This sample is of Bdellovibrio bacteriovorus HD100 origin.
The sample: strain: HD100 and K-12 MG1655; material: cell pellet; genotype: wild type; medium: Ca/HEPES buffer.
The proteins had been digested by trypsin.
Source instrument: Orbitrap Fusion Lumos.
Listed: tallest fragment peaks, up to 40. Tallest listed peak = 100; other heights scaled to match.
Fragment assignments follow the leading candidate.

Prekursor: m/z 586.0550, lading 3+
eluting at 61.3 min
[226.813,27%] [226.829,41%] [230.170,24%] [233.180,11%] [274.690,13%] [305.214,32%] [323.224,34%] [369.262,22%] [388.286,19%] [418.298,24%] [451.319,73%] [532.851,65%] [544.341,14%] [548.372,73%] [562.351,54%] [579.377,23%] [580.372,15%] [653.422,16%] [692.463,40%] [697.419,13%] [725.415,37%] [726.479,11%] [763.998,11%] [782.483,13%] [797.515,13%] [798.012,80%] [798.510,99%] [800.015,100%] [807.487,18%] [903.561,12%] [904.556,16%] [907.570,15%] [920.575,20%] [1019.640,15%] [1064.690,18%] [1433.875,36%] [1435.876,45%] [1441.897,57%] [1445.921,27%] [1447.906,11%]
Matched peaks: 451.32 (y1 +K[TMTpro]), 579.38 (y2 +Q), 692.46 (y3 +L), 807.49 (y4 +D), 920.58 (y5 +L), 1019.64 (y6 +V), 369.26 (b1++ +[TMTpro]-K[TMTpro]), 1064.69 (b4 +VLD), 532.85 (b4++), 653.42 (b6++ +LQ), 562.35 (y2-NH3), 305.21 (cleaved tag)
Call: [TMTpro]-K[TMTpro]VLDLQK[TMTpro] [high]
Calculated monoisotopic mass: 1755.1440 Da | Explained intensity: 31% | Source protein: 30S ribosomal protein S1 (B9G79_12765, A0A1Z3NA98) | Taxon: Bdellovibrio bacteriovorus | Observed mass: 1755.143 Da